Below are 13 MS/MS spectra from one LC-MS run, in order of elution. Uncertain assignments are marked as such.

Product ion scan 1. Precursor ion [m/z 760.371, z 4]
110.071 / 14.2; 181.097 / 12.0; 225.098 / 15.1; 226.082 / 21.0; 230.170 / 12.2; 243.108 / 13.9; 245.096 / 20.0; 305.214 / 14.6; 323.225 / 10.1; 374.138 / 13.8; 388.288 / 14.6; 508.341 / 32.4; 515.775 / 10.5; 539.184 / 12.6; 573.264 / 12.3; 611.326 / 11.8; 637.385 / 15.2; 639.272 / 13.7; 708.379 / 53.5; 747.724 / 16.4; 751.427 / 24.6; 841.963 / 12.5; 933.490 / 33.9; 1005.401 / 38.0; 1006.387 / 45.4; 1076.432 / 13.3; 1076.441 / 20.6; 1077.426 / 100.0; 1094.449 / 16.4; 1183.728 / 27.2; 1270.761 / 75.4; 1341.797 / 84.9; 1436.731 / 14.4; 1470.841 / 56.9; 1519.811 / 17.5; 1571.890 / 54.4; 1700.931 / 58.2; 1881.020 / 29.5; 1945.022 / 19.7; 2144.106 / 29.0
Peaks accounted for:
508.341	y2
637.385	y3
751.427	y4
1183.728	y5
1270.761	y6
1341.797	y7
1470.841	y8
1571.890	y9
1700.931	y10
1945.022	y12
243.108	b2
1094.449	b10
841.963	y10-H2O 2+
1881.020	y12-CH4SO
225.098	b2-H2O
226.082	b2-NH3
639.272	b6-H2O
1005.401	b9-H2O
1006.387	b9-NH3
1076.441	b10-H2O
1077.426	b10-NH3
245.096	int(PM(+15.99))
374.138	int(PM(+15.99)E)
110.071	imm. H
305.214	cleaved tag
Putative peptide: QNLEGDHNDAPM(+15.99)ETEASK(+304.21)NEGK(+304.21)
Estimated probability: 0.90
Other candidates: QNLEGDHNDAP(+15.99)METEASK(+304.21)NEGK(+304.21) [0.05]
Positional isomers that this scan does not fully resolve.
Elemental formula: C112[13C]14H202N32[15N]4O48S; Theoretical neutral mass: 3037.4544 Da; Intensity explained: 75%; Bonds covered: 11 of 21

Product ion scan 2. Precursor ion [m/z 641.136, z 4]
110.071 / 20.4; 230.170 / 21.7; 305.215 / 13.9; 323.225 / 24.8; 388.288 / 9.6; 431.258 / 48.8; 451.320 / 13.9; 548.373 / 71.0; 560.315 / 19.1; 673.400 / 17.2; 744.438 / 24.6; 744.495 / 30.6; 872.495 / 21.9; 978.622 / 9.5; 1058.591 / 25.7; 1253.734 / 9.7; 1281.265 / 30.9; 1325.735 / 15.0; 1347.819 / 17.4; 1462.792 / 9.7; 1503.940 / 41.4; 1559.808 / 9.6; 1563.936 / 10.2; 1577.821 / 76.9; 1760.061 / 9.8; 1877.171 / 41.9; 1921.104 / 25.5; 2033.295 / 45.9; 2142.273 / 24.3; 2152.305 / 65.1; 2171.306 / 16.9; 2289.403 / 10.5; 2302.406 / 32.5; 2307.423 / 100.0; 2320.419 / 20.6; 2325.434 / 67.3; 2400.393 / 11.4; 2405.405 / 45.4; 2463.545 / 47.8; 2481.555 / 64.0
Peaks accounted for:
451.320	y1
548.373	y2
744.495	y4
1503.940	y8
2033.295	y10
1058.591	b4
431.258	b2-H3PO4
1281.265	precursor 2+
305.215	cleaved tag
Putative peptide: (+304.21)-GS(+79.97)PK(+304.21)PETK(+304.21)PVPK(+304.21)
Estimated probability: 0.85
Other candidates: -
Elemental formula: C89[13C]28H198N19[15N]8O32P; Theoretical neutral mass: 2560.5136 Da; Intensity explained: 26%; Bonds covered: 5 of 11

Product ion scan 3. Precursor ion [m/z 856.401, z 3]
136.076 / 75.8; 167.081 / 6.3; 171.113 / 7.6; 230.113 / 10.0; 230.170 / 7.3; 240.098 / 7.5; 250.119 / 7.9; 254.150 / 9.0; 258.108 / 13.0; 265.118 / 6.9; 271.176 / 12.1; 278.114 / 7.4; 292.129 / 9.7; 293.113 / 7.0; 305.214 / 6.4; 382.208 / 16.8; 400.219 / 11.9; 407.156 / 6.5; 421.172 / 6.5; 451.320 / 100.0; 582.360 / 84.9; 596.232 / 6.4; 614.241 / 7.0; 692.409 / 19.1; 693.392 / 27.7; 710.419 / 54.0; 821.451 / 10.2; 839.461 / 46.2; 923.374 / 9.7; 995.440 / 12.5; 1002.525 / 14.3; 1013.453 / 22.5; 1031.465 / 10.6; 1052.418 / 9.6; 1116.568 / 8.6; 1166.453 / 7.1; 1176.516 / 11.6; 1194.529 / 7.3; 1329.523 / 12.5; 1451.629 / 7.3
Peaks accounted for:
451.320	y1
582.360	y2
710.419	y3
839.461	y4
1002.525	y5
1116.568	y6
171.113	b2
400.219	b4
1031.465	b11
1194.529	b12
1451.629	b14
692.409	y3-H2O
693.392	y3-NH3
821.451	y4-H2O
254.150	b3-H2O
382.208	b4-H2O
1013.453	b11-H2O
1176.516	b12-H2O
230.113	int(TQ)
240.098	int(QE-H2O)
250.119	int(NY-CO)
258.108	int(QE)
265.118	int(TY)
278.114	int(NY)
292.129	int(YQ)
293.113	int(YE)
407.156	int(ENY)
421.172	int(YQE)
136.076	imm. Y
305.214	cleaved tag
Putative peptide: LGTQPDSGSSTYQENYEQMK(+304.21)
Estimated probability: 0.99
Other candidates: -
Elemental formula: C102[13C]7H168N26[15N]2O41S; Theoretical neutral mass: 2566.1818 Da; Intensity explained: 88%; Bonds covered: 10 of 19

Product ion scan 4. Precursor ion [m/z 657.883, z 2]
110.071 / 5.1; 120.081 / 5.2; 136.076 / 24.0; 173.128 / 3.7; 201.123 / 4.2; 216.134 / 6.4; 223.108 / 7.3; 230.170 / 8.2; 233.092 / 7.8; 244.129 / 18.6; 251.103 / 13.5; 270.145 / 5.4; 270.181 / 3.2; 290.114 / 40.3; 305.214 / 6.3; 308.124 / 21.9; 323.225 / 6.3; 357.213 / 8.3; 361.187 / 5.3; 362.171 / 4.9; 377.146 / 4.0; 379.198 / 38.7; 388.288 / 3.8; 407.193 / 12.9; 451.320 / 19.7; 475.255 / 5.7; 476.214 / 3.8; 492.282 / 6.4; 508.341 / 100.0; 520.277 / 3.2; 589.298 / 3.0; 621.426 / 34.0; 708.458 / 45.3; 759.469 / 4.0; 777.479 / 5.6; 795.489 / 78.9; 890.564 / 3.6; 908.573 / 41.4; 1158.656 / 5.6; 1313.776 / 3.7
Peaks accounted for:
451.320	y1
508.341	y2
621.426	y3
708.458	y4
795.489	y5
908.573	y6
251.103	b2
308.124	b3
407.193	b4
520.277	b5
777.479	y5-H2O
890.564	y6-H2O
233.092	b2-H2O
290.114	b3-H2O
589.298	b6-H2O
223.108	a2
379.198	a4
492.282	a5
173.128	int(LS-CO)
201.123	int(LS)
244.129	int(SGV)
270.181	int(GVL)
357.213	int(SGVL)
136.076	imm. Y
305.214	cleaved tag
Putative peptide: YSGVLSSIGK(+304.21)
Estimated probability: 0.99
Other candidates: -
Elemental formula: C53[13C]7H100N12[15N]2O18; Theoretical neutral mass: 1313.7516 Da; Intensity explained: 88%; Bonds covered: 8 of 9

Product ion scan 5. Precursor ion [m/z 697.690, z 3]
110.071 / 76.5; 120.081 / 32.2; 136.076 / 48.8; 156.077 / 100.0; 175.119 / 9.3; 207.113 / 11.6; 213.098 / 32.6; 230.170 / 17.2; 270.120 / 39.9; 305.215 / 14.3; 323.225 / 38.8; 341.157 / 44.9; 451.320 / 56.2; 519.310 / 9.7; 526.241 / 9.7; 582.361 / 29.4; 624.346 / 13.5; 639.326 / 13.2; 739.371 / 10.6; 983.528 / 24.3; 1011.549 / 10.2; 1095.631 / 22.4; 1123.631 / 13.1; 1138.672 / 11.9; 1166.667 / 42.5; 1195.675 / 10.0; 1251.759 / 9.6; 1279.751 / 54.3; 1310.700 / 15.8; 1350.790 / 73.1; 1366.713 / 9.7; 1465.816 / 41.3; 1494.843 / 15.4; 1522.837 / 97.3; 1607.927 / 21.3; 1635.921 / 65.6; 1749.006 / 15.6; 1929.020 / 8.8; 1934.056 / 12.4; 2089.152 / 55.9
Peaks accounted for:
451.320	y1
582.361	y2
739.371	y10-NH3 2+
207.113	a2
526.241	int(PGAHY)
639.326	int(PGAHYL)
110.071	imm. H
120.081	imm. F
136.076	imm. Y
305.215	cleaved tag
Putative peptide: FSPGAHYLLTGSYDMK(+304.21)
Estimated probability: 0.60
Other candidates: -

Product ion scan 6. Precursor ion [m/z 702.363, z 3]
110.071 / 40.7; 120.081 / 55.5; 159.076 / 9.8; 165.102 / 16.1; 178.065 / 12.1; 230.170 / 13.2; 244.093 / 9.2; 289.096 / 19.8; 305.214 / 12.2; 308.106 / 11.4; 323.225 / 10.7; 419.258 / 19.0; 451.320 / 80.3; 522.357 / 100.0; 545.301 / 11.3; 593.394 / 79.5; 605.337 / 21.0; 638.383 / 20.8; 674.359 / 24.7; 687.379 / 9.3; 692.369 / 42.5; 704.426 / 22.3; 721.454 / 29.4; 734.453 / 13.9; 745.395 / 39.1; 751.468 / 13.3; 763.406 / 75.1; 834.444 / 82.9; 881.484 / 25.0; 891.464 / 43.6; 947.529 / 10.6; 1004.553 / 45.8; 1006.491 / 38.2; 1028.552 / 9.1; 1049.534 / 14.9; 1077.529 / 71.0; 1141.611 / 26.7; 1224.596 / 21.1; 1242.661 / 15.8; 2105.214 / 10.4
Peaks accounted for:
451.320	y1
522.357	y2
593.394	y3
721.454	y4
881.484	y5
1028.552	y6
419.258	b1
605.337	b2
692.369	b3
763.406	b4
834.444	b5
891.464	b6
1006.491	b7
1077.529	b8
1224.596	b9
704.426	y4-NH3
674.359	b3-H2O
745.395	b4-H2O
1049.534	a8
159.076	int(SA)
244.093	int(AGN(+0.98))
289.096	int(C(+57.02)Q)
308.106	int(FC(+57.02))
120.081	imm. F
305.214	cleaved tag
Putative peptide: (+304.21)-NWSAAGN(+0.98)AFC(+57.02)QAAK(+304.21)
Estimated probability: 0.99
Other candidates: -
Elemental formula: C80[13C]14H143N21[15N]4O27S; Theoretical neutral mass: 2104.0657 Da; Intensity explained: 78%; Bonds covered: 13 of 13

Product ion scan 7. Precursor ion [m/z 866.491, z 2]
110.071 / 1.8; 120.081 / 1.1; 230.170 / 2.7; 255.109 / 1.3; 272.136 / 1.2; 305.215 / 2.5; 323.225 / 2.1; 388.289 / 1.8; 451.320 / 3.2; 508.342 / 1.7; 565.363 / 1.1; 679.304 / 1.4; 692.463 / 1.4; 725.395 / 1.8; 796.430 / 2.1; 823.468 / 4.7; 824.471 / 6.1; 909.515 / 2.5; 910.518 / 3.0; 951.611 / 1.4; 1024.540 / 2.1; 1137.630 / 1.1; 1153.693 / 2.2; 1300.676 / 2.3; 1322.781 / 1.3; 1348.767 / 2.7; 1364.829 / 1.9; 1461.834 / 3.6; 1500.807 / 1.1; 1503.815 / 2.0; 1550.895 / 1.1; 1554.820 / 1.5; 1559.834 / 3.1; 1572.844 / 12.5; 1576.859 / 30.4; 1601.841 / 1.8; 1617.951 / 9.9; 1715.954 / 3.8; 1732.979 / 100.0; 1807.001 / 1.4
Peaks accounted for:
451.320	y1
565.363	y2
725.395	y3
796.430	y4
909.515	y5
1024.540	y6
1137.630	y7
272.136	b2
823.468	b7
255.109	b2-NH3
305.215	cleaved tag
Putative peptide: DRLPLLDIAC(+57.02)NK(+304.21)
Estimated probability: 0.90
Other candidates: -
Elemental formula: C69[13C]7H131N19[15N]2O22S; Theoretical neutral mass: 1730.9674 Da; Intensity explained: 10%; Bonds covered: 8 of 11

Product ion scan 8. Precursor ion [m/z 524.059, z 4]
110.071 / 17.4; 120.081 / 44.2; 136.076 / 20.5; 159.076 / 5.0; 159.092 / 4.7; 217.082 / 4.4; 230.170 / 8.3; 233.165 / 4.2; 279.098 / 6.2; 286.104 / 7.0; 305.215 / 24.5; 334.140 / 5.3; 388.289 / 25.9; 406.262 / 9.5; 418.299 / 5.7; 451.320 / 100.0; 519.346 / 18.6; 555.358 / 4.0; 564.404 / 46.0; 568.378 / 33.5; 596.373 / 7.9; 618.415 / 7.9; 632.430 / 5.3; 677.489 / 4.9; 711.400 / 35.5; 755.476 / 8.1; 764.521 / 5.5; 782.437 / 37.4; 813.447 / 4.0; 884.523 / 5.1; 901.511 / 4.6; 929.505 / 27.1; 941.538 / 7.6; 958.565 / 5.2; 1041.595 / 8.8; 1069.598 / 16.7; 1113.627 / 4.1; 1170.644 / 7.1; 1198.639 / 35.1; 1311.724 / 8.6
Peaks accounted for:
451.320	y1
564.404	y2
677.489	y3
764.521	y4
596.373	b2
711.400	b3
782.437	b4
929.505	b5
1113.627	b7
813.447	b12-NH3 2+
568.378	a2
901.511	a5
159.076	int(AS)
217.082	int(SE)
279.098	int(YD)
334.140	int(DAF)
120.081	imm. F
136.076	imm. Y
305.215	cleaved tag
Putative peptide: K(+304.21)YDAFLASESLIK(+304.21)
Estimated probability: 0.95
Other candidates: -
Elemental formula: C85[13C]14H159N17[15N]4O27; Theoretical neutral mass: 2092.2065 Da; Intensity explained: 66%; Bonds covered: 9 of 12

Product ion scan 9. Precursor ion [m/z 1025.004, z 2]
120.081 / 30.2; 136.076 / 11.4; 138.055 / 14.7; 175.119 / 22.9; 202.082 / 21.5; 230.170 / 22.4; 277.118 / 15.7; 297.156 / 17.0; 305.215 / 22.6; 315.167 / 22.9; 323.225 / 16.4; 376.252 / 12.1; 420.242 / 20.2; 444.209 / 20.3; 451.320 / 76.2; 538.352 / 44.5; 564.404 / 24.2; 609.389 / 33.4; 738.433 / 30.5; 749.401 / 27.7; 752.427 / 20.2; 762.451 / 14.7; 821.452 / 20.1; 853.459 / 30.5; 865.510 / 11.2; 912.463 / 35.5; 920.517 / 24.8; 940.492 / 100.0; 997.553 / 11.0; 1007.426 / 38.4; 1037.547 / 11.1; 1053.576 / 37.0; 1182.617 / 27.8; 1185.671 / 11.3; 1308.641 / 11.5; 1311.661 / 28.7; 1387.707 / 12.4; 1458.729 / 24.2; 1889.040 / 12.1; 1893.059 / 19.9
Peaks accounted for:
451.320	y1
538.352	y2
609.389	y3
738.433	y4
853.459	y5
940.492	y6
1053.576	y7
1182.617	y8
1311.661	y9
1458.729	y10
202.082	b2
315.167	b3
444.209	b4
297.156	b3-H2O
277.118	int(EF)
120.081	imm. F
305.215	cleaved tag
Putative peptide: NSIEFFEEISDEASK(+304.21)
Estimated probability: 0.99
Other candidates: -
Elemental formula: C84[13C]7H138N18[15N]2O33; Theoretical neutral mass: 2047.9911 Da; Intensity explained: 58%; Bonds covered: 13 of 14

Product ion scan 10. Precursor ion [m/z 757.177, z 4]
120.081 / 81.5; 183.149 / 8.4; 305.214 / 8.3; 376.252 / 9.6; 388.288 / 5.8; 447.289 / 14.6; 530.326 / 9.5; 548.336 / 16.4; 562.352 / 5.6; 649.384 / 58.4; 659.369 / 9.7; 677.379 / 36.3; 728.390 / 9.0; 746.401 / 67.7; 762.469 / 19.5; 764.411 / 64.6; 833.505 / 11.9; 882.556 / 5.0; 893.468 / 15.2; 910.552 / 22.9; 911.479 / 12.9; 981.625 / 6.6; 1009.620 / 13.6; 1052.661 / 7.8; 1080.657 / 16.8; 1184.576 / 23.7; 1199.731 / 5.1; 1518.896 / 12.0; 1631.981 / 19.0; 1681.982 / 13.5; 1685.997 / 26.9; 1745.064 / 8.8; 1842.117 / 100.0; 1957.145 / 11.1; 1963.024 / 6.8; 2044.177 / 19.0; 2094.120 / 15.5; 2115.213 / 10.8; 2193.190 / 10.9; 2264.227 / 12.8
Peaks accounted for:
649.384	y3
762.469	y4
833.505	y5
1199.731	y9
1518.896	y11
1631.981	y12
1745.064	y13
1842.117	y14
1957.145	y15
2044.177	y16
2115.213	y17
376.252	b1
447.289	b2
548.336	b3
677.379	b4
764.411	b5
911.479	b6
1184.576	b9
2094.120	b17
2193.190	b18
2264.227	b19
530.326	b3-H2O
659.369	b4-H2O
746.401	b5-H2O
893.468	b6-H2O
120.081	imm. F
305.214	cleaved tag
Putative peptide: (+304.21)-AATESFASDPILYRPVAVALDT(-18.01)K(+304.21)
Estimated probability: 0.50
Other candidates: (+304.21)-AATESFASDPILYRPVAVALD(-18.01)TK(+304.21) [0.40]
Positional isomers that this scan does not fully resolve.

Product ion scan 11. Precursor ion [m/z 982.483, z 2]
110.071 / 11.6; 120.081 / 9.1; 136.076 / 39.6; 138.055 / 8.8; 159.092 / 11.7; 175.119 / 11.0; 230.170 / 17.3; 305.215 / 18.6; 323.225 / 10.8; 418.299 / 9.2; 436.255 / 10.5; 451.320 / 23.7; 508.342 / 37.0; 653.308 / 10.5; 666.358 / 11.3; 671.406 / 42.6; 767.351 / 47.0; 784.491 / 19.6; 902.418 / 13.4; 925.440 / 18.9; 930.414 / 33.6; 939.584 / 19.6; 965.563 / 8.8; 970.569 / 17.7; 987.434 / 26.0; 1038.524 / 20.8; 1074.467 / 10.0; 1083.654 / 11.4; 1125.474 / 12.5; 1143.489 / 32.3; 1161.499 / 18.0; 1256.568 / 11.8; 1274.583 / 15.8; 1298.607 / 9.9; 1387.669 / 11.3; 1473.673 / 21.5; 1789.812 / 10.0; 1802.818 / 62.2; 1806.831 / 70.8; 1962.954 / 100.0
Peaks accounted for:
175.119	y1
666.358	y6
1473.673	y13
925.440	b5
1038.524	b6
1298.607	b8
136.076	imm. Y
159.092	imm. W
305.215	cleaved tag
Putative peptide: (+304.21)-WSSMEIMEAYSVAR
Estimated probability: 0.50
Other candidates: (+304.21)-WSAM(+15.99)EIMEAYSVAR [0.35]
The fragments do not clearly separate these candidates.

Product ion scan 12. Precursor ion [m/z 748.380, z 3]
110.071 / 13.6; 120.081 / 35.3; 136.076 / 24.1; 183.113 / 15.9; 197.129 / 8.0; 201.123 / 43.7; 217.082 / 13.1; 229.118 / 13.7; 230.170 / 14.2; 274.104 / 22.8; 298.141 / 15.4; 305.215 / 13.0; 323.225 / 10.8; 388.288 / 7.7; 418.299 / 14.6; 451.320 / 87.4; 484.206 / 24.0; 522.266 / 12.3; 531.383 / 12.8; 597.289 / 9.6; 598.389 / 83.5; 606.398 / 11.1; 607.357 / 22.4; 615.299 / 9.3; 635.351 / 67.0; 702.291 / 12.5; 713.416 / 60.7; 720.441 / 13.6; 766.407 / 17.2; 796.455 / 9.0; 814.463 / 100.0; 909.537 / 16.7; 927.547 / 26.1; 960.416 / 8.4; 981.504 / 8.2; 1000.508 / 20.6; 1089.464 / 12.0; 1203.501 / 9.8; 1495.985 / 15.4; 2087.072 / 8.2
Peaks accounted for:
451.320	y1
598.389	y2
713.416	y3
814.463	y4
927.547	y5
229.118	b2
615.299	b6
960.416	b9
1089.464	b10
1203.501	b11
796.455	y4-H2O
909.537	y5-H2O
298.141	b3-H2O
484.206	b5-H2O
597.289	b6-H2O
201.123	a2
217.082	int(SE)
274.104	int(SAD)
120.081	imm. F
305.215	cleaved tag
Putative peptide: EVSADLSEEENLLTDFK(+304.21)
Estimated probability: 0.99
Other candidates: -
Elemental formula: C91[13C]7H156N20[15N]2O37; Theoretical neutral mass: 2242.1177 Da; Intensity explained: 65%; Bonds covered: 10 of 16

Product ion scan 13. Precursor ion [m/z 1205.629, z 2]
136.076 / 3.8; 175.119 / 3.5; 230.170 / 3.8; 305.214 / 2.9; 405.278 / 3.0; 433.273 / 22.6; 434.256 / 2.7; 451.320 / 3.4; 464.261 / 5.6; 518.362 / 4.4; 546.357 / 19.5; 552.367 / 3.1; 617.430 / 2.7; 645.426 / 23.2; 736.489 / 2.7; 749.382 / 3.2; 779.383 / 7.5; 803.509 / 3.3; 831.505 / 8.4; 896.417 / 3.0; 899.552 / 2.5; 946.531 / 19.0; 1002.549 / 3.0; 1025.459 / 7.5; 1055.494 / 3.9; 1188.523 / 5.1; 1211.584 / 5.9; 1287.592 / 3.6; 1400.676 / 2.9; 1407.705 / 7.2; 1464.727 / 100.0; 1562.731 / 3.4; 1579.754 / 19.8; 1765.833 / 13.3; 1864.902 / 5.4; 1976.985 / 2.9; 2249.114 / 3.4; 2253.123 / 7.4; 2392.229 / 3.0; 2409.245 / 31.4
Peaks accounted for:
175.119	y1
464.261	y4
779.383	y6
1055.494	y8
1211.584	y10
1407.705	y12
1464.727	y13
1579.754	y14
1765.833	y15
1864.902	y16
433.273	b1
546.357	b2
645.426	b3
831.505	b4
946.531	b5
1562.731	y14-NH3
405.278	a1
518.362	a2
617.430	a3
803.509	a4
305.214	cleaved tag
Putative peptide: (+304.21)-QIVWN(+0.98)GPVGVFEWEAFAR
Estimated probability: 0.99
Other candidates: -
Elemental formula: C109[13C]7H165N25[15N]2O29; Theoretical neutral mass: 2409.2442 Da; Intensity explained: 74%; Bonds covered: 11 of 17

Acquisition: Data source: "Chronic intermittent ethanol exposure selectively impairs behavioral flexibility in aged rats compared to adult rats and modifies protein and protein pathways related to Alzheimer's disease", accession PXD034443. Sample source (organism): Rattus norvegicus. Sample conditions: material: hippocampus; time: young adult (8 weeks old at start); tmt mix: ethanol gavage and water gavage rats; fraction: 6. Digestion of the proteins employed trypsin. Instrument = Q Exactive HF.